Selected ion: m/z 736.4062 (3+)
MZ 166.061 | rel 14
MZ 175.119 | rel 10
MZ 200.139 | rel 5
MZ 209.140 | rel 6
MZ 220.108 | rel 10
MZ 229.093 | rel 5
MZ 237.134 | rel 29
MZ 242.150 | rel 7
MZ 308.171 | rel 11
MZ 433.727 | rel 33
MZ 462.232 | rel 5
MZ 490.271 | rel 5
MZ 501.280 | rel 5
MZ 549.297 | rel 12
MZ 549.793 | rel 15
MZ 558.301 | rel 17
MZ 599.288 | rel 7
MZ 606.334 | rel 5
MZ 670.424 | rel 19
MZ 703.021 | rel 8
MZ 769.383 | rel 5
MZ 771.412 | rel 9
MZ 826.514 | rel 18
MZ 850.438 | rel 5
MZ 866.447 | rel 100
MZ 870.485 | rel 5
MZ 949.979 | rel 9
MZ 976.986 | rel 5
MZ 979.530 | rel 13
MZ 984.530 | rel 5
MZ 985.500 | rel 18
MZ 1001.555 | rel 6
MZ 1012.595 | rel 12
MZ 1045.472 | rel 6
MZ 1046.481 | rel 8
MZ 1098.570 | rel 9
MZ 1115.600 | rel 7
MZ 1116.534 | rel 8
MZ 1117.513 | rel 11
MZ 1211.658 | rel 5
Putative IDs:
#1 QVAPHGVVVNNLLPGIHATDR 0.90
Formula: C97H159N31O28 | Calculated mass: 2206.1971 Da | Precursor mass error: -0.1 ppm | Cleavages seen: 7 of 20 | Protein: Short-chain dehydrogenase/reductase SDR (Pden_2349, A1B4J5) | Residues the ladder does not order: Q1-N10, P14-I16, A18-D20
Fragment ions: y1 = 175.12 | a2 = 200.14 | internal NN = 229.09 | y8++ = 433.73 | y4 = 462.23 | y9++ = 490.27 | b10++ = 501.28 | b11-H2O++ = 549.30 | b11-NH3++ = 549.79 | b11++ = 558.30 | y5 = 599.29 | b12-NH3++ = 606.33 | b8-NH3 = 771.41 | y8 = 866.45 | b9-NH3 = 870.49 | y9 = 979.53 | b10-NH3 = 984.53 | b10 = 1001.56 | b11-NH3 = 1098.57 | b11 = 1115.60 | b12-NH3 = 1211.66
Likely also present: VHAAEASYNNHWGVPLTLAR (3+), giving b2 = 237.13 | b3 = 308.17 | y6 = 670.42 | y8 = 826.51 | y9 = 1012.60

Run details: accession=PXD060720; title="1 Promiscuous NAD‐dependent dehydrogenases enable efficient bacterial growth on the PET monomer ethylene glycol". Sample origin: Paracoccus denitrificans SD1. Digestion enzyme: trypsin. Precursors were fragmented using HCD; instrument: Orbitrap Exploris 480.